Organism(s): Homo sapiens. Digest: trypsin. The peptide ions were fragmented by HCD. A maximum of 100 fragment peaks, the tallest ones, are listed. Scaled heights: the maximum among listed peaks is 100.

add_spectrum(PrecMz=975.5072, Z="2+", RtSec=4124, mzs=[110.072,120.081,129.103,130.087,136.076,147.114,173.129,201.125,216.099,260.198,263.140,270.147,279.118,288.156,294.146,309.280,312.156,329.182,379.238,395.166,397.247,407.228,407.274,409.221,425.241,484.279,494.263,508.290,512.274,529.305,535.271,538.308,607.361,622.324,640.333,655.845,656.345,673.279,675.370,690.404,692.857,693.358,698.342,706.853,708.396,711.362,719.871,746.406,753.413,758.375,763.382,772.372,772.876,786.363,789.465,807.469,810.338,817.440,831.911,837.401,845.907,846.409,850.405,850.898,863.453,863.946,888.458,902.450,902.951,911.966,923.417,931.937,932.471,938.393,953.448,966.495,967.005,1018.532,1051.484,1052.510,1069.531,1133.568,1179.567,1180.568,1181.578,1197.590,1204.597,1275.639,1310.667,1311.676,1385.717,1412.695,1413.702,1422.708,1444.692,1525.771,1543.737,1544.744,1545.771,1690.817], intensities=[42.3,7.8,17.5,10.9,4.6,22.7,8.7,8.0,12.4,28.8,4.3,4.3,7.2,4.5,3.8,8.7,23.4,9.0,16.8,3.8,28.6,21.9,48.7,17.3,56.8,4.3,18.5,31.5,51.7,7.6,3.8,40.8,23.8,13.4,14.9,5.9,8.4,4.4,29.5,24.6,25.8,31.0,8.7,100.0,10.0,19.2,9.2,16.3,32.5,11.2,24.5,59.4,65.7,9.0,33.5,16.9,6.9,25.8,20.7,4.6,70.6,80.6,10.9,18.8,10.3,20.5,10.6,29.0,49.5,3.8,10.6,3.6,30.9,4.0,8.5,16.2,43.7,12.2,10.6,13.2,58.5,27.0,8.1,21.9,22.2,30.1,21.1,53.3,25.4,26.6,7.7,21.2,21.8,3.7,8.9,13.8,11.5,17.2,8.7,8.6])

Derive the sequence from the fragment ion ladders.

The precursor m/z of 975.5072 at charge 2+ translates to a neutral mass of 1949.000 Da.

y ions in order from the C-terminus, measured from water plus a proton (19.018):
y1 147.114: +128.096 = K
y2 260.198: +113.084 = L/I
y4 538.308: +278.110 = a gap that could be D + Y, or F + M
y5 675.370: +137.062 = H
y6 746.406: +71.036 = A
y7 817.440: +71.034 = A
y8 932.471: +115.031 = D
y9 1069.531: +137.060 = H
y10 1197.590: +128.059 = Q
y11 1310.667: +113.077 = L/I
y13 1525.771: +215.104 = a gap that could be N + T, or Q + S
From the end of the y ladder to the whole peptide (MH+): 424.24 = a gap, not read here

From the N-terminus, the b series, with one proton (1.007) as its origin:
b ion 312.156: +311.149 = a gap, not read here
b ion 425.241: +113.085 = L/I
b ion 512.274: +87.033 = S
b ion 640.333: +128.059 = Q
b ion 753.413: +113.080 = L/I
b ion 1018.532: +265.119 = a gap that could be H + Q
b ion 1133.568: +115.036 = D
b ion 1204.597: +71.029 = A
b ion 1275.639: +71.042 = A
b ion 1412.695: +137.056 = H
b ion 1543.737: +131.042 = M
b ion 1690.817: +147.080 = F
Going from the last b ion to the whole peptide (MH+ minus water): 241.18 = a gap that could be K + L/I

What the steps support is <gap 311.149>LSQLQHDAAHMFLK; they leave the rest open. Leu and Ile weigh the same, so both are written L.

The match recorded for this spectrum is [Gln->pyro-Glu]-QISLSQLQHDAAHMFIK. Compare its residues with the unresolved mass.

[Gln->pyro-Glu]-QIS accounts for the 311.149 gap (calc. 311.148).
The whole peptide comes to 1948.983 Da, against 1949.000 measured.

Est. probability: 99%
Explained peaks: immonium H at 110.072, immonium F at 120.081, y1-H2O+ at 129.103, y1-NH3+ at 130.087, y1+ at 147.114, internal-IS-CO at 173.129, internal-IS at 201.125, internal-SQ at 216.099, y2+ at 260.198, internal-SLS-H2O at 270.147, internal-MF at 279.118, internal-SLS at 288.156, b3-H2O+ at 294.146, b3+ at 312.156, internal-LSQ at 329.182, a4+ at 397.247, b4-H2O+ at 407.228, b4+ at 425.241, a5+ at 484.279, b5-H2O+ at 494.263, b5+ at 512.274, y9++ at 535.271, y4+ at 538.308, b6-H2O+ at 622.324, b6+ at 640.333, y11++ at 655.845, y11++ isotope at 656.345, y5+ at 675.370, b13-NH3++ at 698.342, b13++ at 706.853, y12-NH3++ at 711.362, y12++ at 719.871, y6+ at 746.406, b7+ at 753.413, y13++ at 763.382, b14++ at 772.372, b14++ isotope at 772.876, y7+ at 817.440, b15-NH3++ at 837.401, b15++ at 845.907, b15++ isotope at 846.409, y15++ at 863.453, b16++ at 902.450, b16++ isotope at 902.951, y8+ at 932.471, precursor-H2O++ at 966.495, b9+ at 1018.532, y9-NH3+ at 1052.510, y9+ at 1069.531, b10+ at 1133.568, y10-H2O+ at 1179.567, y10-NH3+ at 1180.568, y10-NH3+ isotope at 1181.578, y10+ at 1197.590, b11+ at 1204.597, b12+ at 1275.639, y11+ at 1310.667, y11+ isotope at 1311.676, b13+ at 1412.695, b13+ isotope at 1413.702, y13+ at 1525.771, b14+ at 1543.737, b14+ isotope at 1544.744, b15+ at 1690.817